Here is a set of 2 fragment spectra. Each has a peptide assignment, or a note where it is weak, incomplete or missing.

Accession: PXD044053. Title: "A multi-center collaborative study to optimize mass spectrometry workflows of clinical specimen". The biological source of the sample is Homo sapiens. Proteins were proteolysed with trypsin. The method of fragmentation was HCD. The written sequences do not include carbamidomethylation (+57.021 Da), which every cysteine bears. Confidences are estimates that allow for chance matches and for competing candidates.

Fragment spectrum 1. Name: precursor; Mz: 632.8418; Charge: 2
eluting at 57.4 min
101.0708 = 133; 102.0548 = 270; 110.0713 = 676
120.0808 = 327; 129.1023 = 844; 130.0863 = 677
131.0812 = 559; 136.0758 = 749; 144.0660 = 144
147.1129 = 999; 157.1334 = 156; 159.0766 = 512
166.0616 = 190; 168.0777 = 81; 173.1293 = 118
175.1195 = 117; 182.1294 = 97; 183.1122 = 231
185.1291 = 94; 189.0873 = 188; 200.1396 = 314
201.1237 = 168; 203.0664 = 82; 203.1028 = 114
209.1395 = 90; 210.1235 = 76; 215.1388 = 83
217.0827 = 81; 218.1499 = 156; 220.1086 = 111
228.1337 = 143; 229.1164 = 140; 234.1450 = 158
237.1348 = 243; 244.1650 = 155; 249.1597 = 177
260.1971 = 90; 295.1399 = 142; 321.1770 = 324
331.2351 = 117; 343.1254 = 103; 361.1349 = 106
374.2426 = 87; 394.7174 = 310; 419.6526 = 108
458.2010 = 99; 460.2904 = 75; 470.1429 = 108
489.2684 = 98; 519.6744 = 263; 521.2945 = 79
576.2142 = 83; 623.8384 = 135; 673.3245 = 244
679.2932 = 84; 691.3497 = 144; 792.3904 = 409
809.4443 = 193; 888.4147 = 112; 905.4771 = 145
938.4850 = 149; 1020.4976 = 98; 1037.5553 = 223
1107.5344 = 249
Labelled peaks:
  101.0708 a1
  102.0548 E immonium
  129.1023 y1-H2O
  130.0863 y1-NH3
  136.0758 Y immonium
  147.1129 y1
  200.1396 a2
  210.1235 b2-H2O
  228.1337 b2
  260.1971 y2
  623.8384 prec-H2O^2+
  809.4443 y7
  888.4147 b8-H2O
  938.4850 y8
  1037.5553 y9
Candidate: QVVESAYEVIK
Confidence in the match: more likely than not

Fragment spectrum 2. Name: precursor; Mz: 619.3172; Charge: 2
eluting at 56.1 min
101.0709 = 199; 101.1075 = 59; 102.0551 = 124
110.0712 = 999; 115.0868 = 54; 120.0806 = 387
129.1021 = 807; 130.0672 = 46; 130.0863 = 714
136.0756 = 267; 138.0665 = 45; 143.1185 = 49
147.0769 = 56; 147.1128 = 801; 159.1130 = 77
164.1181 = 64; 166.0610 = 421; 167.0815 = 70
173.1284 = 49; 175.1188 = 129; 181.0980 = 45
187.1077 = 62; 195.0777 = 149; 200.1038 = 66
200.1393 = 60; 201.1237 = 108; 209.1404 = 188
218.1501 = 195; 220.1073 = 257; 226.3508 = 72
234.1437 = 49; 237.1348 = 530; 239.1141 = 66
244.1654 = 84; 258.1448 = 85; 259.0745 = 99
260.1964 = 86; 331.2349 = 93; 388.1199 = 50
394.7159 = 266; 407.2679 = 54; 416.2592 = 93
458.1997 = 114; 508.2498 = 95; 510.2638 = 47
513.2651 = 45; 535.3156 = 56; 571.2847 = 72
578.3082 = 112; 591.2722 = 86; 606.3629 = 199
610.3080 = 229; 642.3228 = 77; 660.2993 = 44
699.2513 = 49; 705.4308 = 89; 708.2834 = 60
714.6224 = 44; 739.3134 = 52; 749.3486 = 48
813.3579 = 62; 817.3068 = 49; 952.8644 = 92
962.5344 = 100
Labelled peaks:
  101.0709 a1
  101.1075 K immonium
  102.0551 E immonium
  120.0806 F immonium
  129.1021 y1-H2O
  130.0863 y1-NH3
  147.1128 y1
  259.0745 b2-NH3
  260.1964 y2
  388.1199 b3-NH3
  407.2679 y3
  606.3629 y5
  610.3080 prec-H2O^2+
  705.4308 y6
  813.3579 b7-H2O
  962.5344 y8
Candidate: QM[Oxidation]EQVAQFLK
Confidence in the match: highly likely